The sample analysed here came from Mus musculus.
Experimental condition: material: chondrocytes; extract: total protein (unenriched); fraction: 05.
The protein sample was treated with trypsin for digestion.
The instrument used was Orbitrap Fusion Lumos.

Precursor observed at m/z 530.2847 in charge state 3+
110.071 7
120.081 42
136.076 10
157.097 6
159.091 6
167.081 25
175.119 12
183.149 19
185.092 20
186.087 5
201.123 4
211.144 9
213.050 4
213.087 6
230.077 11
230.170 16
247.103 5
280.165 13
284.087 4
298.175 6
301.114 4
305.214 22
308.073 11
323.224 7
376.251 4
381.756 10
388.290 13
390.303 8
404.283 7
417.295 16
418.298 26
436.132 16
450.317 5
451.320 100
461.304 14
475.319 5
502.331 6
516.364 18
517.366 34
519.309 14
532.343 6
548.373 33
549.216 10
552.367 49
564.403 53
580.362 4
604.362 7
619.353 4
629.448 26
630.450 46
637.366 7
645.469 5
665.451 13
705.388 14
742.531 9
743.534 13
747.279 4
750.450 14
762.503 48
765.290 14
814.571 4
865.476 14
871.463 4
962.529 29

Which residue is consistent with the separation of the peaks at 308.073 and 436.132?
That is a gap of 128.059, so it matches glutamine (Q) (residue mass 128.059).

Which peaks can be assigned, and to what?
y1 at 451.320 | y2 at 564.403 | b2 at 308.073 | b3 at 436.132 | b4 at 549.216 | b6 at 765.290 | b6-18 at 747.279 | imm F at 120.081 | intact tag at 305.214

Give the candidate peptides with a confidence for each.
{"C[Carbamidomethyl]M[Oxidation]QLTDFILK[TMTpro]": "confident"}

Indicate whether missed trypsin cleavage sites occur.
There are none.

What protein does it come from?
Large ribosomal subunit protein eL14 (Rpl14, Q9CR57), residues 54 to 63; it is shared, with other genes numbering 1.

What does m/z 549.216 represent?
The annotation at m/z 549.216 is b4, which stands for the first 4 residues (CMQL), charge 1+.